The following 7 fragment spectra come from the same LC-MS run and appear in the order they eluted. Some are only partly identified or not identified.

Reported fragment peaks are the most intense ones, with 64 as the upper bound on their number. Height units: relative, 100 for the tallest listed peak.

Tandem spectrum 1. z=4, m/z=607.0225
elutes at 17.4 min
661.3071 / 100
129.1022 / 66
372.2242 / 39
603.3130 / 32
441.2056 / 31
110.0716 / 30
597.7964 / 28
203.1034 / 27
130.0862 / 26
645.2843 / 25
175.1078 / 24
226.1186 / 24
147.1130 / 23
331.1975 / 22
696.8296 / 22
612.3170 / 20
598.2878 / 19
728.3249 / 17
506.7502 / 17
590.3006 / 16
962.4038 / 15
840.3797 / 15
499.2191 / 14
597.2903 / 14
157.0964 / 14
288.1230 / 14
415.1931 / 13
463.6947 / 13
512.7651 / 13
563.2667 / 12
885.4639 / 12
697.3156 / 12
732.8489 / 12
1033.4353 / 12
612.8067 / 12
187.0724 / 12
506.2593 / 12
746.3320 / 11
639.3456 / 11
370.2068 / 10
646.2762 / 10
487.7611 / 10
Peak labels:
* 147.1130 = y1+
* 331.1975 = y3+
* 885.4639 = y8+
* 661.3071 = y12++
* 441.2056 = y12+++
* 696.8296 = y13++
* 840.3797 = y16++
* 645.2843 = b7+
* 746.3320 = b8+
* 962.4038 = b10+
* 1033.4353 = b11+
* 129.1022 = y1-H2O+
* 130.0862 = y1-NH3+
* 157.0964 = y3-H2O++
* 612.3170 = y12-H3PO4++
* 728.3249 = b8-H2O+
* 415.1931 = b9-H2O++
* 175.1078 = internal TT-CO
* 187.0724 = internal EG
* 203.1034 = internal TT
Ranking:
1. KEGDGSATTDAAPATS[Phospho]PKAEEPSK (confidence 75%)
2. KEGDGSATTDAAPAT[Phospho]SPKAEEPSK (confidence 15%)
The site of the modification is ambiguous.

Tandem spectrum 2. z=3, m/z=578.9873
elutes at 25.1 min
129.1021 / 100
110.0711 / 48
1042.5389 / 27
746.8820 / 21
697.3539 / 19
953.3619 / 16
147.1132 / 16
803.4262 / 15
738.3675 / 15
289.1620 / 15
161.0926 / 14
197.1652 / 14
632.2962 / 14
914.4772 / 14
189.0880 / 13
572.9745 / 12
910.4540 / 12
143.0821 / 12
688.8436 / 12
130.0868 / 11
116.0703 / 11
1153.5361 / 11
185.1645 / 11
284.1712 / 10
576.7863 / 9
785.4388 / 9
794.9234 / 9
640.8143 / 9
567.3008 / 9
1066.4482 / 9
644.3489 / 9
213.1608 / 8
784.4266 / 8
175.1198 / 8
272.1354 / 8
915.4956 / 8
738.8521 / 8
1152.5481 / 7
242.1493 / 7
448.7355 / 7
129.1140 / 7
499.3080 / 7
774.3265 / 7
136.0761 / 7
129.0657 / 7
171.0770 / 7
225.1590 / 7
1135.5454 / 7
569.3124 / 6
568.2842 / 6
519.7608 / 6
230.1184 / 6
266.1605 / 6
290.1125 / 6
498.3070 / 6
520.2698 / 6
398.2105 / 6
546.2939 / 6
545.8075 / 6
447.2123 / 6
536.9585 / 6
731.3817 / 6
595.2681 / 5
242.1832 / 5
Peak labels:
* 147.1132 = y1+
* 284.1712 = y2+
* 398.2105 = y3+
* 644.3489 = y5+
* 910.4540 = y7+
* 519.7608 = y9++
* 1152.5481 = y10+
* 576.7863 = y10++
* 640.8143 = y11++
* 697.3539 = y12++
* 746.8820 = y13++
* 803.4262 = y14++
* 242.1832 = b2+
* 545.8075 = b10++
* 129.1021 = y1-H2O+
* 130.0868 = y1-NH3+
* 266.1605 = y2-H2O+
* 447.2123 = y7-NH3++
* 1135.5454 = y10-NH3+
* 632.2962 = y11-NH3++
* 688.8436 = y12-NH3++
* 738.3675 = y13-NH3++
* 794.9234 = y14-NH3++
* 225.1590 = b2-NH3+
* 572.9745 = parent-NH3+++
* 110.0711 = imm. H
Ranking:
1. KLVLQNGAHEVFNHK isolated at M+1 (confidence 99%)

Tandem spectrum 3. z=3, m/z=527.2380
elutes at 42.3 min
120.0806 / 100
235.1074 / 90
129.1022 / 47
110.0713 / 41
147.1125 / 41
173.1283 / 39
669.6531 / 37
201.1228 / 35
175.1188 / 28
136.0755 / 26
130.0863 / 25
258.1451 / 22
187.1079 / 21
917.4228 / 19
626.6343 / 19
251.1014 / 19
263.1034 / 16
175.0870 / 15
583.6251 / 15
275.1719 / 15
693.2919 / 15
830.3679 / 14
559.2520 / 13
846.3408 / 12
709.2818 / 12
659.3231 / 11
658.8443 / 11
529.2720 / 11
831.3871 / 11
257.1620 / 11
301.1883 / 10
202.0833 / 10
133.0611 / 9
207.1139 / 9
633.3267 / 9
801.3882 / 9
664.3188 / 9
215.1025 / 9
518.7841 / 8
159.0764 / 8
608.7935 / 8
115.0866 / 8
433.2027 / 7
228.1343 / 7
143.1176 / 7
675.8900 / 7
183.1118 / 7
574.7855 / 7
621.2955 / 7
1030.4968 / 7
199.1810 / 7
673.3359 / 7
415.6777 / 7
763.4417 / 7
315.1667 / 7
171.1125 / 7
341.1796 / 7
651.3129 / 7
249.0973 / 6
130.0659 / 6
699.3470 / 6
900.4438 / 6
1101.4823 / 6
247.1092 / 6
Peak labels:
* 147.1125 = y1+
* 275.1719 = y2+
* 709.2818 = y6+
* 846.3408 = y7+
* 559.2520 = y10++
* 608.7935 = y11++
* 263.1034 = b2+
* 621.2955 = b6+
* 129.1022 = y1-H2O+
* 130.0863 = y1-NH3+
* 257.1620 = y2-H2O+
* 258.1451 = y2-NH3+
* 235.1074 = a2+
* 110.0713 = imm. H
* 120.0806 = imm. F
Ranking:
1. DFTVSALHGDM[Oxidation]DQK (confidence 45%)
2. DFTVSALH[Oxidation]GDMDQK (confidence 30%)
The site of the modification is ambiguous.

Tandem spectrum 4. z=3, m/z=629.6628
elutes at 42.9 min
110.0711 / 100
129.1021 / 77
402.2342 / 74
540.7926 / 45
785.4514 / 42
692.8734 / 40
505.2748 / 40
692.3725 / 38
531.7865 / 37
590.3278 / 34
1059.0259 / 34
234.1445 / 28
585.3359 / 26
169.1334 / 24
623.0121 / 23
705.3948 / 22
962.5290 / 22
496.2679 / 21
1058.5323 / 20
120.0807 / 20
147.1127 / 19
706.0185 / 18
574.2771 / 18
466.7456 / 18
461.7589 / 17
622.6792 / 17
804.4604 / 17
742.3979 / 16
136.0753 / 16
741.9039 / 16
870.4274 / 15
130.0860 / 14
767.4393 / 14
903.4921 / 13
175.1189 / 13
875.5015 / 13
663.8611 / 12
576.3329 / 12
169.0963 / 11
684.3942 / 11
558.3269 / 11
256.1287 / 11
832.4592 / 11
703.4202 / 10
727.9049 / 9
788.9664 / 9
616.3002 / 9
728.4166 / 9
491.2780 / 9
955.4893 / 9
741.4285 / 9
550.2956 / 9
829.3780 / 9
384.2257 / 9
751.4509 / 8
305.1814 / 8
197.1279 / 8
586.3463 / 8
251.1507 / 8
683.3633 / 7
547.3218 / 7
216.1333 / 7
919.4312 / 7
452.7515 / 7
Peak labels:
* 175.1189 = y1+
* 547.3218 = y5+
* 703.4202 = y7+
* 832.4592 = y8+
* 903.4921 = y9+
* 574.2771 = b5+
* 870.4274 = b8+
Ranking:
1. RASMQPAQIAEGVGITTR isolated at M+1 (confidence 60%)
2. RASMQPAQ[Deamidated]IAEGVGITTR (confidence 15%)
Either deamidation, or the instrument picked a heavier isotope.

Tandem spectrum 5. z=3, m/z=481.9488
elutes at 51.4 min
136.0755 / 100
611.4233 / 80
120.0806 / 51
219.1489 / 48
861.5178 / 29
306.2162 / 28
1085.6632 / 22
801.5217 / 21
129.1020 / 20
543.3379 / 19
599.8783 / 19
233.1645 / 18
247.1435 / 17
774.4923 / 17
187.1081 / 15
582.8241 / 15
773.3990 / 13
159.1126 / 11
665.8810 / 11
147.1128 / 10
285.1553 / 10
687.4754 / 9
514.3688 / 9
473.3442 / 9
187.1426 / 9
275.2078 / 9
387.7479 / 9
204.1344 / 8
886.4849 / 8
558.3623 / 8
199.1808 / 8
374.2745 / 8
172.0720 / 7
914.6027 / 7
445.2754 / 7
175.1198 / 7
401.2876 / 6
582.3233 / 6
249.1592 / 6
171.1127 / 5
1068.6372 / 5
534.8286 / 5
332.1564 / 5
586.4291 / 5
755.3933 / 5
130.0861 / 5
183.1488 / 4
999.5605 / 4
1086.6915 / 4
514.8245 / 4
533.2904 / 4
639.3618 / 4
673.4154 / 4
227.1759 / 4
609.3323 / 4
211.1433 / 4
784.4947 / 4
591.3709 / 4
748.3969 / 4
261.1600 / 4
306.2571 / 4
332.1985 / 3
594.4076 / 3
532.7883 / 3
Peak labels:
* 147.1128 = y1+
* 204.1344 = y2+
* 332.1985 = y3+
* 445.2754 = y4+
* 558.3623 = y5+
* 609.3323 = y11++
* 665.8810 = y12++
* 227.1759 = b2+
* 773.3990 = b7+
* 886.4849 = b8+
* 999.5605 = b9+
* 129.1020 = y1-H2O+
* 130.0861 = y1-NH3+
* 187.1081 = y2-NH3+
* 755.3933 = b7-H2O+
* 199.1808 = a2+
Ranking:
1. ILDRCATILLQGK (confidence 90%)

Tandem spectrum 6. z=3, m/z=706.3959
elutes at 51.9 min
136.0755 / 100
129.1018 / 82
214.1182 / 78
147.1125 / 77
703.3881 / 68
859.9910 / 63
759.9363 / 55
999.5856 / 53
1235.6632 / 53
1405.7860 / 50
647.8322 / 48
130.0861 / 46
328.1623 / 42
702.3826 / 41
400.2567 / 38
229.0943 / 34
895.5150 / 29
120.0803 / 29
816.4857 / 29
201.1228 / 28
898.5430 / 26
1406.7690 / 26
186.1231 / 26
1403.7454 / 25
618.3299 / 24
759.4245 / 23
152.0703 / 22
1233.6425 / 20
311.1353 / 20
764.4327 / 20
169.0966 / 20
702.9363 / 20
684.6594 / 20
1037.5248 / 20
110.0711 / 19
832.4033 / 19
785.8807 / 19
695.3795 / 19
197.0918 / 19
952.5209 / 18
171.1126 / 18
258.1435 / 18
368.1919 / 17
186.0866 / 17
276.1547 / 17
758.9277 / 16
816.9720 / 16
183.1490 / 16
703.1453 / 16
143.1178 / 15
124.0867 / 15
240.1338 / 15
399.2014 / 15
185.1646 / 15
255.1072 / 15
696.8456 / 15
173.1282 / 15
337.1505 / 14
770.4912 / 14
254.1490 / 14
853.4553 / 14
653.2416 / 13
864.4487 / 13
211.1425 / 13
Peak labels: none
Ranking: unknown

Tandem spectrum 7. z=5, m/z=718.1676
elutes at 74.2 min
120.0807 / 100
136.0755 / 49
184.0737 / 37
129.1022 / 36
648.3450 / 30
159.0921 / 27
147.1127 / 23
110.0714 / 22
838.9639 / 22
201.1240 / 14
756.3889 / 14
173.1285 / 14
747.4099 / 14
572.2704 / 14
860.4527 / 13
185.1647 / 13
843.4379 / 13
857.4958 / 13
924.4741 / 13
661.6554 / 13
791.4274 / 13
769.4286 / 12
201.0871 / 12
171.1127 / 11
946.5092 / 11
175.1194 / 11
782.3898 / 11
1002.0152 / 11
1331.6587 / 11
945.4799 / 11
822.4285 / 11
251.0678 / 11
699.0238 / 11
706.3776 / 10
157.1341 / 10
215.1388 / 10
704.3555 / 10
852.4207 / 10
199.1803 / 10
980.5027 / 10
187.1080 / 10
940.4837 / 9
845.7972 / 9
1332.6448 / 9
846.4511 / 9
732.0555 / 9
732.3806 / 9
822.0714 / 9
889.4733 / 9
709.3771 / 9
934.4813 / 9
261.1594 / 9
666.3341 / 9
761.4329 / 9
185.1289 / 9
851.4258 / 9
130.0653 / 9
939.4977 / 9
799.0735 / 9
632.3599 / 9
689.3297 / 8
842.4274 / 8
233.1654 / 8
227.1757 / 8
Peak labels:
* 175.1194 = y1+
* 648.3450 = y5+
* 747.4099 = y6+
* 1331.6587 = y11+
* 666.3341 = y11++
* 572.2704 = b6+
* 782.3898 = b8+
* 756.3889 = b14++
* 120.0807 = b3-H2O++
* 860.4527 = b16-H2O++
* 159.0921 = imm. W
Ranking:
1. AKGGEEPLPEGLFWLLVTGQMPTEEQVSWLSR isolated at M+2 (confidence 60%)

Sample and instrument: Species listed for the study: Homo sapiens and Mus musculus. Experimental condition: strain: C57BL/6; material: cerebellum; genotype: wild type; extract: whole tissue lysate (8 M urea); method: Orbitrap Exploris 480. enzyme=trypsin. Fragmentation was carried out by HCD.